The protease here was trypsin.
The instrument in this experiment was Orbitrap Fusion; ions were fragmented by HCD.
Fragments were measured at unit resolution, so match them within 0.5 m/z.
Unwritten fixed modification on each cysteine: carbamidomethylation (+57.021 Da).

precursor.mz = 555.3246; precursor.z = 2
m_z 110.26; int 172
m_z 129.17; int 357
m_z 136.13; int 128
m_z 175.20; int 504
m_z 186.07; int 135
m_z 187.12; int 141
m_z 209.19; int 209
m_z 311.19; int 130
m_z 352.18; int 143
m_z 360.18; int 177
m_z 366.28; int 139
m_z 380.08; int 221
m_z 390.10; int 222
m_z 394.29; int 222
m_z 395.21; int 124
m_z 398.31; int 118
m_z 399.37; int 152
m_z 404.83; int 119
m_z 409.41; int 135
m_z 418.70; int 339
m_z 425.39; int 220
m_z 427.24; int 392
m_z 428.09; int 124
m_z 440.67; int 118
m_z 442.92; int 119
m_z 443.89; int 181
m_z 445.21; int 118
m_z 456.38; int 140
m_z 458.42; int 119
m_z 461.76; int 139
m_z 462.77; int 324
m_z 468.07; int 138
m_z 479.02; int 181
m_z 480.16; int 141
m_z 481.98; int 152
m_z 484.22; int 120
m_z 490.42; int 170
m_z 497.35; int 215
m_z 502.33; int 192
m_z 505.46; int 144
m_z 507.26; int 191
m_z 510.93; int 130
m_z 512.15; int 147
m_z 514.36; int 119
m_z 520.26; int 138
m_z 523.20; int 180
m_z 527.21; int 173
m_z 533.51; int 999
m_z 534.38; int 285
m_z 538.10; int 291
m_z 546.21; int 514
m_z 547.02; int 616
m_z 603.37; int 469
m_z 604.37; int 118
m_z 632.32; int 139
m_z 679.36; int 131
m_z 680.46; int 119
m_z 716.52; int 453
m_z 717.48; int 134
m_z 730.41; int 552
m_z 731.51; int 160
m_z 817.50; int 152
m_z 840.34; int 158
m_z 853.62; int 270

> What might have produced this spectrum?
{"GKAHITLVDR": "99%"}

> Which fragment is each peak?
546.21 -> precursor-H2O++; 175.20 -> y1+; 603.37 -> y5+; 716.52 -> y6+; 427.24 -> y7++; 462.77 -> y8++; 853.62 -> y7+; 394.29 -> b4+; 502.33 -> y4+; 507.26 -> b5+; 110.26 -> immonium H; 366.28 -> a4+; 186.07 -> b2+; 717.48 -> y6+ isotope; 604.37 -> y5+ isotope

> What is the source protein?
FAD-dependent oxidoreductase (BK022_00440, A0A1S1P5P6), residues 37 to 46; number of other genes with the same peptide: 1.